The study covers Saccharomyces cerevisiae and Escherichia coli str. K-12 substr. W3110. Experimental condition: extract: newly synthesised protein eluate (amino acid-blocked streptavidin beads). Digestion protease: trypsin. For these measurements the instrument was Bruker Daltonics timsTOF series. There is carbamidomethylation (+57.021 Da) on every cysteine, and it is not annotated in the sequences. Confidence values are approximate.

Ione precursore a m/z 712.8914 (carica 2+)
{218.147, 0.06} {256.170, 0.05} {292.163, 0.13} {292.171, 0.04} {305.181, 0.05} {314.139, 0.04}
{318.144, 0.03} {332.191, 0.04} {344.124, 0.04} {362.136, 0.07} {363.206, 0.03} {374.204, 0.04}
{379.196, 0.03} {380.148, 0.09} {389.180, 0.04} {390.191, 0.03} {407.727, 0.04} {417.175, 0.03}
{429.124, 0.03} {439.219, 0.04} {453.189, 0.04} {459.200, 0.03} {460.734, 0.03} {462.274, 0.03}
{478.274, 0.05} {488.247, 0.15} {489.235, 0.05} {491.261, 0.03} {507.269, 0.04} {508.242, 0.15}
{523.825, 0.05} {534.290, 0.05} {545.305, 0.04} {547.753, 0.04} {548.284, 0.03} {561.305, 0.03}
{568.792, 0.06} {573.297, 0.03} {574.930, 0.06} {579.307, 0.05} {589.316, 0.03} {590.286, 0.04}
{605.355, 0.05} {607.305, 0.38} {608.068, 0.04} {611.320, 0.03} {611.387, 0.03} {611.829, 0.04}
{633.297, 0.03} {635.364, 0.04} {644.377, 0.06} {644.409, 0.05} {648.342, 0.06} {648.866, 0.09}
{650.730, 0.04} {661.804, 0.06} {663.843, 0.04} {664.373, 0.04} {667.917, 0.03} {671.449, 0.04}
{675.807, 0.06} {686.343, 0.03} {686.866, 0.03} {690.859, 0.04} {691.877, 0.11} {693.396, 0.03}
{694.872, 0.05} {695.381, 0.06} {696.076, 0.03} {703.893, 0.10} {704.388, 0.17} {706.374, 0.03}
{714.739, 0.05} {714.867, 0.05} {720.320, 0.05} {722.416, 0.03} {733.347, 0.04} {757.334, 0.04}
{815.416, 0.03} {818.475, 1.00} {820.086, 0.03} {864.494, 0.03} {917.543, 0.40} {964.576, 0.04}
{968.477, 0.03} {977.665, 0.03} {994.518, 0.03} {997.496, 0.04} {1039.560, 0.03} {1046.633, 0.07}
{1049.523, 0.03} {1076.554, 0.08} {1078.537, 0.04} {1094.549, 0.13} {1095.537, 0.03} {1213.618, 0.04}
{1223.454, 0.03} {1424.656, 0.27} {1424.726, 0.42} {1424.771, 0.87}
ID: ESYKVPYGAVLAK
Probability: 90%
Calculated monoisotopic mass: 1423.7711 Da
Mass error: -2.0 ppm
Intensity explained: 49%
Backbone bonds with an ion: 5 of 12
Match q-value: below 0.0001
Protein: DNA-directed RNA polymerase subunit beta' (rpoC, P0A8T8)
Location: 993-1005
Species: Escherichia coli
Measured neutral mass: 1423.768 Da
Fragment assignments:
- y8, 818.48
- p, 1424.77
- y9, 917.54
- b5, 607.31
- p-NH3²⁺, 704.39
- PYGAV internal, 488.25
- b4, 508.24
- b10, 1094.55
- p-H2O²⁺, 703.89
- b3, 380.15
- b10-H2O, 1076.55
- b3-H2O, 362.14
- y2, 218.15
- b9-H2O²⁺, 489.24
- PYGA internal, 389.18
- b5-NH3, 590.29
- PYG internal, 318.14
- SYK internal, 379.20
- b6-H2O, 686.34